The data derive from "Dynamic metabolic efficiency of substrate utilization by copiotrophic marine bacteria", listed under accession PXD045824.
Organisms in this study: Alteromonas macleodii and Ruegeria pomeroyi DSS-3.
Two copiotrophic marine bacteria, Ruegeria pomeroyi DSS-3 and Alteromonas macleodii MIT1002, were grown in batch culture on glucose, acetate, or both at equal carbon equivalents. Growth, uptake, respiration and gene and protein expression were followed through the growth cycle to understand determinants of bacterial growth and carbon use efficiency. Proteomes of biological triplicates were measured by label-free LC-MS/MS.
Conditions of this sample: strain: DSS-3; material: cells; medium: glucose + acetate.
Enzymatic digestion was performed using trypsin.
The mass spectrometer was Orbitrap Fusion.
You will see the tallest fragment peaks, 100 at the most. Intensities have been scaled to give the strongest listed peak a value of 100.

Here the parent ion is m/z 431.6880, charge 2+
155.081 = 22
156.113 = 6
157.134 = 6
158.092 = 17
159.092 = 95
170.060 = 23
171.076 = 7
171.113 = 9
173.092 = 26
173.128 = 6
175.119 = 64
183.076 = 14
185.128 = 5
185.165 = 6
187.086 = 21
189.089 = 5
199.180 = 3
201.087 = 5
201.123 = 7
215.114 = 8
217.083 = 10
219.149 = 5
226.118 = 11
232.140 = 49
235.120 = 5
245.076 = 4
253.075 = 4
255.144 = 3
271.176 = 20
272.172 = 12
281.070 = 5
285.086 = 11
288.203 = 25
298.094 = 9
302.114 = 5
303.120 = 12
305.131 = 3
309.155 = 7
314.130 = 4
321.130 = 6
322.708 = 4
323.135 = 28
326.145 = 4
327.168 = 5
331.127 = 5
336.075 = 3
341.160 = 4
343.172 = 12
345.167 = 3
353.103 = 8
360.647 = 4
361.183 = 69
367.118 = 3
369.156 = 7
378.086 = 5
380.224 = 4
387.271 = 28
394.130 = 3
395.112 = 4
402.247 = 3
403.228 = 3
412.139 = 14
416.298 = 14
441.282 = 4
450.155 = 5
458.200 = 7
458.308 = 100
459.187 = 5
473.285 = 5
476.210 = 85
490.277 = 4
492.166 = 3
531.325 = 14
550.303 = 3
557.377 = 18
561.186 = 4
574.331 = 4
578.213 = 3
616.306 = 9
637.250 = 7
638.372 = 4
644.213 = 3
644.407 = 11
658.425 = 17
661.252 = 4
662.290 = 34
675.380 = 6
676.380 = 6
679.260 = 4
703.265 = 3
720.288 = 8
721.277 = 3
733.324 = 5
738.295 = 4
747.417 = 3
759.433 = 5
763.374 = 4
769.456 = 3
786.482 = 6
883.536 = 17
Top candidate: EAWDEGR [firm]
PTMs: none; Monoisotopic mass: 861.3617 Da; Protein's organism: Ruegeria pomeroyi
Peak annotations:
  158.092 y1-NH3
  159.092 imm W
  173.092 a2
  175.119 y1
  183.076 b2-H2O
  201.087 b2
  215.114 y2-NH3
  217.083 int DE-CO
  232.140 y2
  245.076 int DE
  302.114 int WD
  323.135 y5-NH3++
  343.172 y3-H2O
  361.183 y3
  369.156 b3-H2O
  458.200 y4-H2O
  459.187 y4-NH3
  476.210 y4
  662.290 y5
  733.324 y6
Likely interfering peptide: NC(cam)HPQTVAVIR (3+), giving y2 288.203, y3 387.271, b3 412.139, y4 458.308, y5 557.377, b5 637.250, y6 658.425, b6 738.295, y7 786.482, y8 883.536